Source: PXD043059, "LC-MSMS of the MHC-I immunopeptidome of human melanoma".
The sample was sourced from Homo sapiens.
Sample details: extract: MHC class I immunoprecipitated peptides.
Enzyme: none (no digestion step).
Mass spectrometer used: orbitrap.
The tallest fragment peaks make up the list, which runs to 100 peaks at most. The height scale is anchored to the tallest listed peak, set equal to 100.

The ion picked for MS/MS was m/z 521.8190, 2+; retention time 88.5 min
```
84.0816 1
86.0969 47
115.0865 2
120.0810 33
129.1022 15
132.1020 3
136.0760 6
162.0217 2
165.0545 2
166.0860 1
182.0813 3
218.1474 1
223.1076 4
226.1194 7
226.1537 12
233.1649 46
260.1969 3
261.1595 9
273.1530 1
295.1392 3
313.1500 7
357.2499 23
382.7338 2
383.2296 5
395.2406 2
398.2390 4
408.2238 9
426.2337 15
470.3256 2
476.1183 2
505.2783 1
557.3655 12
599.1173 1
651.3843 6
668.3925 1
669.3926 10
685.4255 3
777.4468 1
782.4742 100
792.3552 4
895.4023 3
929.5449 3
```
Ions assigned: y1 at 132.1020, y2 at 260.1969, y3 at 357.2499, y5 at 557.3655, y6 at 685.4255, y7 at 782.4742, y8 at 929.5449, b2 at 261.1595, y6-NH3 at 668.3925, y7-H2O^2+ at 382.7338, y7-NH3^2+ at 383.2296, a2 at 233.1649, PQ internal at 226.1194, PK internal at 226.1537, PQS-H2O internal at 295.1392, PQS internal at 313.1500, PQSL internal at 426.2337, PQSLPK internal at 651.3843, imm. K-NH3 at 84.0816, imm. L/I at 86.0969, imm. F at 120.0810
Top hit: IFPQSLPKL
Match confidence: almost certain
Modifications: none | Elemental formula: C51H83N11O12 | Matched intensity: 81% | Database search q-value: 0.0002 | From protein: Phosphatidylinositol 4,5-bisphosphate 3-kinase catalytic subunit beta isoform (PIK3CB, P42338) | Residues: 568-576 | Precursor neutral mass: 1041.623 Da | Order taken from the database: S5-L6